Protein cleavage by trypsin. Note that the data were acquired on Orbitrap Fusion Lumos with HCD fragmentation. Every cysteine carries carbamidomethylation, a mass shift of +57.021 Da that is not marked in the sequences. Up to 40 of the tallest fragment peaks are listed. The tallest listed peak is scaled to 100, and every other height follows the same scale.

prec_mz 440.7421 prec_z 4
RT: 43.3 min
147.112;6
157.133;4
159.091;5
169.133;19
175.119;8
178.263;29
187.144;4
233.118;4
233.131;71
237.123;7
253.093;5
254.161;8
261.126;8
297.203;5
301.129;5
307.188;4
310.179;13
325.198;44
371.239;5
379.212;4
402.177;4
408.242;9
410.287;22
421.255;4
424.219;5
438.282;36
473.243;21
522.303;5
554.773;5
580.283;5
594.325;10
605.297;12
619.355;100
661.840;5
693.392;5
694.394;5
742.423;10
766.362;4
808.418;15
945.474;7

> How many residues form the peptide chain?
It contains 15 residues.

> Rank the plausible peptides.
RPAILTYHDVGLNYK
Reliability: 99%

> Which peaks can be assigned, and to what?
y1+ 147.112; b2+ 254.161; a3+ 297.203; b3-H2O+ 307.188; y2+ 310.179; b3+ 325.198; int(TYH) 402.177; b7++ 408.242; a4+ 410.287; b4-NH3+ 421.255; y3+ 424.219; b4+ 438.282; y8++ 473.243; y9++ 554.773; y5+ 594.325; y10++ 605.297; y11++ 661.840; y6+ 693.392; y7+ 808.418; y8+ 945.474

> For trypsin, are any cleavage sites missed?
Zero.

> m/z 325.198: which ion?
The signal at m/z 325.198 corresponds to b3+, namely the first 3 residues (RPA), charge 1+.

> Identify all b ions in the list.
b2, b3, b4 and b7.